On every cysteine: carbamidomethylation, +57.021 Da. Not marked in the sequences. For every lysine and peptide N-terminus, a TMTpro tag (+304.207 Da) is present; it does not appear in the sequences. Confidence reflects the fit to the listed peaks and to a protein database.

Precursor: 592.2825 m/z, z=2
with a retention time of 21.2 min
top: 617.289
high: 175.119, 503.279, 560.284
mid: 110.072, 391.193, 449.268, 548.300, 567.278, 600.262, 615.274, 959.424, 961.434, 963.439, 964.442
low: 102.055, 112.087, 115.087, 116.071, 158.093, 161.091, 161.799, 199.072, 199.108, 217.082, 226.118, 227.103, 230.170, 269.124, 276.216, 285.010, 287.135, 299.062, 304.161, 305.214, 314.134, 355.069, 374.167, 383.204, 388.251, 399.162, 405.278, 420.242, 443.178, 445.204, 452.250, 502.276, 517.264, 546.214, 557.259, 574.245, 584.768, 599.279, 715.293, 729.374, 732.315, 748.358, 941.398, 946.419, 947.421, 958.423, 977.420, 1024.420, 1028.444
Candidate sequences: {"M[+15.9949]DPESER": "probable, 95%"}
PTMs: oxidation on M1 | Explained intensity: 65% | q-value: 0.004 | From protein: Pre-B-cell leukemia transcription factor-interacting protein 1 (PBXIP1, Q96AQ6) | Observed mass: 1182.550 Da | Order not fixed by the main ion series: P3-E4
Marked peaks:
102.055 immonium E
112.087 immonium R-NH3
158.093 y1-NH3
175.119 y1
199.072 internal-ES-H2O
199.108 internal-PE-CO
217.082 internal-ES
227.103 internal-PE
287.135 y2-NH3
304.161 y2
305.214 intact tag
314.134 internal-PES
374.167 y3-NH3
391.193 y3
443.178 internal-PESE
452.250 b1
503.279 b2-CH4SO
560.284 prec-CH4SO²⁺
567.278 b2
599.279 y5-H2O
600.262 y5-NH3
617.289 y5
715.293 y6-NH3
729.374 b4-CH4SO
732.315 y6

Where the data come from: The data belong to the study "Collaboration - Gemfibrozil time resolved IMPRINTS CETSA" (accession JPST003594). Sampled organism(s): Homo sapiens. Conditions of this sample: strain: PC3; fraction: 18. The sample was digested using trypsin. Fragmentation was carried out by HCD, with Q Exactive as the instrument.